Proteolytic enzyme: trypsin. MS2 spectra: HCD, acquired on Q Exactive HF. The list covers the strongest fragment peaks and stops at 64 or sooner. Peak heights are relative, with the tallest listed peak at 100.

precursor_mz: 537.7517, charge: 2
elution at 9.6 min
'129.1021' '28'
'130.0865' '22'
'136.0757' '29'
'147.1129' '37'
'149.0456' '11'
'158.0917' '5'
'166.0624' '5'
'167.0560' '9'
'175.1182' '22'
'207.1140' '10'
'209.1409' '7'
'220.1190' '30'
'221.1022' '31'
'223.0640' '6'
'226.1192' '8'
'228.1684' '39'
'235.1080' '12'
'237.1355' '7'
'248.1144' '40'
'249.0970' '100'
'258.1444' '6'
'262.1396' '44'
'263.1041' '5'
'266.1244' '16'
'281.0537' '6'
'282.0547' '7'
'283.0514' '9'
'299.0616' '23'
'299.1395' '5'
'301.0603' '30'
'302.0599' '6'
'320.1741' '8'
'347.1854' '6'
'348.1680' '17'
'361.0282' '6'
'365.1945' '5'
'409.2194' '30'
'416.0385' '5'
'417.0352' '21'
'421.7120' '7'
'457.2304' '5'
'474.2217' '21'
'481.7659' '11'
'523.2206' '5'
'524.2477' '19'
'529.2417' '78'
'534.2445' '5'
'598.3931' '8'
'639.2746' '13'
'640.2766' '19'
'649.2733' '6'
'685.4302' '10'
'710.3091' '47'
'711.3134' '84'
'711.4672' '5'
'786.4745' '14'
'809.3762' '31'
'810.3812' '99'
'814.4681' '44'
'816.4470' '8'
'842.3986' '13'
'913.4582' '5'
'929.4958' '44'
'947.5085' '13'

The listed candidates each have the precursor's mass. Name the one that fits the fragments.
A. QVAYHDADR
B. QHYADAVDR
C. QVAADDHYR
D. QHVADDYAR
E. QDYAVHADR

D, peptide QHVADDYAR.

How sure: confident, 99%
Explained peaks: {"249.0970": "b2-NH3", "529.2417": "p-NH3++", "710.3091": "y6", "248.1144": "b2-H2O", "809.3762": "y7", "409.2194": "y3", "136.0757": "immonium Y", "175.1182": "y1", "524.2477": "y4", "348.1680": "b3-NH3", "266.1244": "b2", "639.2746": "y5", "347.1854": "b3-H2O", "365.1945": "b3", "158.0917": "y1-NH3"}